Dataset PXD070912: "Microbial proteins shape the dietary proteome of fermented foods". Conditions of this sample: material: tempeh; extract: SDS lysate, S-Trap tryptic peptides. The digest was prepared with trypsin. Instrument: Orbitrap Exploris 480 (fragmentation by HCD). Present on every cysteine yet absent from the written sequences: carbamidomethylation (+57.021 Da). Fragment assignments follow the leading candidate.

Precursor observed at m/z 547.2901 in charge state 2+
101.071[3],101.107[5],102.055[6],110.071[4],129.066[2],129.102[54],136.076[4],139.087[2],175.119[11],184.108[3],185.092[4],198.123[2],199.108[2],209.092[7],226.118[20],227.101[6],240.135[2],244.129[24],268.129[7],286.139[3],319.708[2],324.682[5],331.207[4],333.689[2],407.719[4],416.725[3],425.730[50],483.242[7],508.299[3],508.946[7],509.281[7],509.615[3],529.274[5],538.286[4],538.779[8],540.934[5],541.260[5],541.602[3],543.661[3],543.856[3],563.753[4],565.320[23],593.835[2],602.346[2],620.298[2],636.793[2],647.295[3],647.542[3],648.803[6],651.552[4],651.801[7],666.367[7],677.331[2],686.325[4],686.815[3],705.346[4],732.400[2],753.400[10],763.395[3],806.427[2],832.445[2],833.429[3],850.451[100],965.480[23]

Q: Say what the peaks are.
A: y1 (175.119), y3 (331.207), y5 (565.320), y6 (666.367), y6^2 (333.689), y7 (753.400), y8 (850.451), y8^2 (425.730), y9 (965.480), y9^2 (483.242), b2 (244.129), y6-18^2 (324.682), y8-18 (832.445), y8-17 (833.429), y8-18^2 (416.725), b2-18 (226.118), b2-17 (227.101), a1 (101.107), precursor-18^2 (538.286), precursor-17^2 (538.779), internal-PS (185.092), internal-TP (199.108), internal-PST-18 (268.129), internal-PST (286.139), Imm-H (110.071)

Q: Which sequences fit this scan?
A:
1. KDPSTPHGVR 99%

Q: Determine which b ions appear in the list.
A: b2.

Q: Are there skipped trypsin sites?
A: 1 left uncut: after K1.

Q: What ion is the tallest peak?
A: The peak at m/z 850.451 comes from y8, that is, the last 8 residues (PSTPHGVR), charge 1+.

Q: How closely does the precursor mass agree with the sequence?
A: We calculate m/z 547.2911, so the error is -1.8 ppm.